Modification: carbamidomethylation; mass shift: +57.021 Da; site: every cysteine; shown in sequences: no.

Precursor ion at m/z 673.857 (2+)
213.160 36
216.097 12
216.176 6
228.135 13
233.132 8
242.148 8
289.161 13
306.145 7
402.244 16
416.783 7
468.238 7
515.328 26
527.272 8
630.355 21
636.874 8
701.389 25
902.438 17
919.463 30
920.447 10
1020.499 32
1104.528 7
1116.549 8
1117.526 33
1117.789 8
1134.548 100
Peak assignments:
| m/z | ion |
|---|---|
| 289.161 | y2 +NR |
| 402.244 | y3 +L |
| 515.328 | y4 +I |
| 630.355 | y5 +D |
| 701.389 | y6 +A |
| 919.463 | y7 +W(+31.99) |
| 1020.499 | y8 +T |
| 1134.548 | y9 +N |
| 213.160 | b2 +VI |
| 902.438 | y7-NH3 |
| 1116.549 | y9-H2O |
| 1117.526 | y9-NH3 |
| 216.097 | NT internal |
| 228.135 | IN internal |
Match: VINTW(+31.99)ADILNR
How sure: moderate
Alternative assignments: VINTW(+31.99)ADIINR [very low]; VLNTW(+31.99)ADILNR [very low]
I/L variants: identical fragment masses.
Neutral mass: 1345.699 Da

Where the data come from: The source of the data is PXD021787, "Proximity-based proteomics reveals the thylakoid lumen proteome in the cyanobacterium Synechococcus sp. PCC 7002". The study's record names Synechococcus sp. and Picosynechococcus sp. PCC 7002. Conditions of this sample: strain: PCC 7002; material: cells; medium: A+ medium, 37 °C, continuous light; treatment: biotin-phenol 2.5 mM 30 min then H2O2 10 mM 1 min (APEX2 labelling); extract: streptavidin enrichment of biotinylated proteins, on-bead trypsin digest. Proteins were subjected to digestion with trypsin. MS used: Q Exactive HF-X. Fragment m/z values are singly charged equivalents where a charge could be assigned, and as recorded otherwise.